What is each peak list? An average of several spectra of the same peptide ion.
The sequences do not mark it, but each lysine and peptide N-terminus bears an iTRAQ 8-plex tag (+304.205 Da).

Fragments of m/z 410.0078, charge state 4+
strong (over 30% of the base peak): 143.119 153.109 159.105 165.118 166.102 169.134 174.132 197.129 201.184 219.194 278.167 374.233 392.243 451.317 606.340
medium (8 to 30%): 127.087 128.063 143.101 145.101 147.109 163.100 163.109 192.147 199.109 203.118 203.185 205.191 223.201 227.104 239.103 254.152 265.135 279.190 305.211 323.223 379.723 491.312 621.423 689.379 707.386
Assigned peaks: y1 +K = 451.317 | y3 +GL = 621.423 | b1 +S = 392.243 | b2 +V = 491.312 | b3 +D = 606.340 | b4 +T = 707.386 | b4-H2O = 689.379 | tag ion = 305.211
What it could be: {"SVDTPVIGLK": "firm, 99%"}
Mods: only the fixed ones; Calculated monoisotopic mass: 1636.0021 Da; Bond coverage: 6 of 9; Source protein: Cytochrome bd-I ubiquinol oxidase subunit 1 (cydA, P0ABJ9)

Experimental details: Derived from Escherichia coli. The experiment used HCD for fragmentation.